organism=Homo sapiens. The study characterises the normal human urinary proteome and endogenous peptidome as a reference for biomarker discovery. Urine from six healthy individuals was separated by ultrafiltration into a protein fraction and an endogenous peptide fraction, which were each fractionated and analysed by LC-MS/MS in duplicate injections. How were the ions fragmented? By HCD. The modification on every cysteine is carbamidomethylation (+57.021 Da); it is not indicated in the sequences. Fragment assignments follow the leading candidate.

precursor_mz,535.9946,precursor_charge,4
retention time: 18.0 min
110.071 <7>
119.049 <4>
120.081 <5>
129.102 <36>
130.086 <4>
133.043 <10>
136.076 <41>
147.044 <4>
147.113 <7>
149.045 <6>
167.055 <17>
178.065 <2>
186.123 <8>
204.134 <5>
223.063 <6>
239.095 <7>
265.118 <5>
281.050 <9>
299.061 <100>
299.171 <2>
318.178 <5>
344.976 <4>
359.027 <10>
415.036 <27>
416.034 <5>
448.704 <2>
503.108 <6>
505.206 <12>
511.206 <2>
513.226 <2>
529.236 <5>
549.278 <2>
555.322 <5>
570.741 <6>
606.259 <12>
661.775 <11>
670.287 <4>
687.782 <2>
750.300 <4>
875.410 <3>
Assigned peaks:
y1-H2O 129.10
y10++ 606.26
y11-NH3++ 661.78
immonium C(cam) 133.04
b2 186.12
y1 147.11
y9++ 570.74
immonium F 120.08
y2 204.13
b6 555.32
y3 318.18
y1-NH3 130.09
y11++ 670.29
y12++ 750.30
y7++ 448.70
y8++ 513.23
Candidates:
  GKLGQASCQADEFRCDNGK 99%
Modified residues: only the fixed ones | Molecular formula: C85H137N29O32S2 | Calculated monoisotopic mass: 2139.9426 Da | Protein's organism: Homo sapiens | Measured neutral mass: 2139.949 Da | Residues whose order the peaks leave open: G1-K2, L3-A6, F13-D16